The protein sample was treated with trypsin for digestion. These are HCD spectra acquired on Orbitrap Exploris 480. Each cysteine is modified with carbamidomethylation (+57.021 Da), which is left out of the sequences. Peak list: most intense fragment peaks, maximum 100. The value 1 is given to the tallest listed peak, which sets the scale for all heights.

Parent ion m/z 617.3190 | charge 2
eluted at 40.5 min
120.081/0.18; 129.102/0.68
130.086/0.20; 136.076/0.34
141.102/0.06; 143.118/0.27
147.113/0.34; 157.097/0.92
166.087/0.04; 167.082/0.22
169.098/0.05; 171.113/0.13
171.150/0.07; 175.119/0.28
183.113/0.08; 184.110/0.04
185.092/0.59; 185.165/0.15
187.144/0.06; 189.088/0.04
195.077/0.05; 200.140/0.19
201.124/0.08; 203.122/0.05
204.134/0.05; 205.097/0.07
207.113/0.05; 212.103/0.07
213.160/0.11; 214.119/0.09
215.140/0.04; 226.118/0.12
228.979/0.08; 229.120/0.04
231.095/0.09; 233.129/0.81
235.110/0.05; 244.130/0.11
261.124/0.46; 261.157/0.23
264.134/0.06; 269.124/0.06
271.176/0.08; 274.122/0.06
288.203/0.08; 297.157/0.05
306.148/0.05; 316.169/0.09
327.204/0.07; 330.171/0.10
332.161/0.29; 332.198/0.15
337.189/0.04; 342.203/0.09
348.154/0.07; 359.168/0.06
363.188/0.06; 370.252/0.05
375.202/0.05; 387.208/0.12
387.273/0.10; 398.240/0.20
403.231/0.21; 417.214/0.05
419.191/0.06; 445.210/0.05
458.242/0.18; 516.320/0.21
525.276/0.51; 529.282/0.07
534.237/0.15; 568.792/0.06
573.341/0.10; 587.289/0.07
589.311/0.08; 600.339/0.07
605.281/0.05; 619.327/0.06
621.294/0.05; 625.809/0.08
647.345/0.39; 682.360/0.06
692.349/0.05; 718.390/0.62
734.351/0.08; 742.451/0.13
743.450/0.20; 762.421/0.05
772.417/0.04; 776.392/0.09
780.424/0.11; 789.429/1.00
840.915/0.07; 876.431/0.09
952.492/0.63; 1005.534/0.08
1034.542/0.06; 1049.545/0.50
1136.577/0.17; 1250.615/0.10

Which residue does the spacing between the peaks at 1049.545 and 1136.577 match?
Gap 87.032: serine (S), residue mass 87.032.

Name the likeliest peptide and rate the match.
PSPYAAMLAANK (firm, 99%)

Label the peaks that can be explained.
789.429 y8, 157.097 a2, 233.129 internal-PY-CO, 129.102 y1-H2O, 952.492 y9, 718.390 y7, 185.092 b2, 525.276 y10 2+, 1049.545 y10, 261.124 internal-PY, 136.076 imm Y, 147.113 y1, 332.161 internal-PYA, 261.157 y2, 167.082 b2-H2O, 403.231 y4, 516.320 y5, 130.086 y1-NH3, 1136.577 y11, 534.237 internal-PYAAM, 387.208 internal-AAML, 244.130 y2-NH3, 316.169 internal-AML, 348.154 internal-SPY, 587.289 b6, 419.191 internal-SPYA, 264.134 b3-H2O, 568.792 y11 2+, 274.122 internal-AAM, 417.214 a4, 207.113 internal-YA-CO, 306.148 internal-YAA, 445.210 b4, 235.110 internal-YA

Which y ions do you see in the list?
y1, y2, y4, y5, y7, y8, y9, y10 and y11.